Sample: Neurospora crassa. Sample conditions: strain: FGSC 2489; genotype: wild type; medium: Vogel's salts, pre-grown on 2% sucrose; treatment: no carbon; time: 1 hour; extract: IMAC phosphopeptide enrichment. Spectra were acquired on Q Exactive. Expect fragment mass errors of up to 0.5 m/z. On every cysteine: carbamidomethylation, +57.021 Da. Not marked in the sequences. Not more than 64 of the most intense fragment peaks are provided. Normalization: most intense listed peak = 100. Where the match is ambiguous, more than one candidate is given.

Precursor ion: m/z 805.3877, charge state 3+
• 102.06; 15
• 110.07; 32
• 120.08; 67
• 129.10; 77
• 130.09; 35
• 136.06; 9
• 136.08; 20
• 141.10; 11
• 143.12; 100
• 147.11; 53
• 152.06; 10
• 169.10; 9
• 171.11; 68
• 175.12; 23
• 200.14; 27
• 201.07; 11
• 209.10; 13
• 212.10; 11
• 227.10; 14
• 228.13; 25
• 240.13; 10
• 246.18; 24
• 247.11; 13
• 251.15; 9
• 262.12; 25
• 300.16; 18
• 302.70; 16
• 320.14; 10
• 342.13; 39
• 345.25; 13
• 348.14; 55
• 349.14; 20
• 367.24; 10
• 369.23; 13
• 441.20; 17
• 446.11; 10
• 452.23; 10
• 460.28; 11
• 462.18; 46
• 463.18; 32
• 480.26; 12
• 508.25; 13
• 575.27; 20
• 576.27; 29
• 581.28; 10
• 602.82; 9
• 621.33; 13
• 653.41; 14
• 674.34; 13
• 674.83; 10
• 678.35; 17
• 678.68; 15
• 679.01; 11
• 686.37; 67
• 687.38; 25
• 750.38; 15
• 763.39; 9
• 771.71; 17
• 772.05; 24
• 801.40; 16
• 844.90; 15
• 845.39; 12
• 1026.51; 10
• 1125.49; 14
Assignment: KQS(+79.97)ALVPRGFPYGNENNISSR (highly likely)
Mods: phosphorylation on S3
Monoisotopic mass: 2413.1540 Da
Precursor mass error: -5.3 ppm
Intensity explained: 24%
Bonds covered: 6 of 20
Order not fixed by the main ion series: K1-Q2, S3-N16
Marked peaks:
- 175.12: y1
- 262.12: y2
- 349.14: y3
- 462.18: y4
- 576.27: y5
- 129.10: b2++
- 801.40: y7-H2O
- 240.13: b2-NH3
- 460.28: b9-H3PO4++
- 120.08: imm(F)
- 136.08: imm(Y)